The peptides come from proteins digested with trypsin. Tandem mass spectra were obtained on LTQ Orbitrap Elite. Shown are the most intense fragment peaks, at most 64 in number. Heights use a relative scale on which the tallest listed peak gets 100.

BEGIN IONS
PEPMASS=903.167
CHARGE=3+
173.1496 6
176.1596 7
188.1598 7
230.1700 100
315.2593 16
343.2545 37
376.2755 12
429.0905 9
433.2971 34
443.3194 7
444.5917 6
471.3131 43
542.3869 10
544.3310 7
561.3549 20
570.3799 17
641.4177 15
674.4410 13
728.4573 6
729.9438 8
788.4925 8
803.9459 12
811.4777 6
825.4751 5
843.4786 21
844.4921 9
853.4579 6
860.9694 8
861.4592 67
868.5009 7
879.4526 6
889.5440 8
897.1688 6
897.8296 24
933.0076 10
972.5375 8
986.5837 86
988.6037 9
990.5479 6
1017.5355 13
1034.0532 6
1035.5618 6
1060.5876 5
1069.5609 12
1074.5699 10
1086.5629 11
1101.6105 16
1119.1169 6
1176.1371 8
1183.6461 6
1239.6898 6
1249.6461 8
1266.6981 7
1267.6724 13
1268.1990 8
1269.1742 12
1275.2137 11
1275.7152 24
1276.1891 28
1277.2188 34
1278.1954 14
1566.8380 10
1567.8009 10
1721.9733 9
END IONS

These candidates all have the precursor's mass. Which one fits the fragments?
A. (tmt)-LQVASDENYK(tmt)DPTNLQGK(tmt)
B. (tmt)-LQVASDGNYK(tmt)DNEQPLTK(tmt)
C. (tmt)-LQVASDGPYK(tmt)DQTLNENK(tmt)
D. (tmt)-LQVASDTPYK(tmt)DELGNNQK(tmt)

Candidate A: (tmt)-LQVASDENYK(tmt)DPTNLQGK(tmt). Matches among the b and y ions: 23 for A, 10 for B, 10 for C and 10 for D.

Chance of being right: 99%
Marked peaks:
230.1700 tag ion
315.2593 a(1)+
343.2545 b(1)+
376.2755 y(1)+
433.2971 y(2)+
443.3194 a(2)+
471.3131 b(2)+
542.3869 a(3)+
544.3310 y(3)-NH3+
561.3549 y(3)+
570.3799 b(3)+
641.4177 b(4)+
674.4410 y(4)+
728.4573 b(5)+
729.9438 y(9)++
788.4925 y(5)+
803.9459 b(10)++
811.4777 y(10)++
825.4751 b(6)-H2O+
843.4786 b(6)+
861.4592 b(11)++
868.5009 y(11)++
897.1688 parent-H2O+++
933.0076 y(12)++
986.5837 y(7)+
1017.5355 b(14)++
1034.0532 y(14)++
1069.5609 y(15)++
1086.5629 b(8)+
1101.6105 y(8)+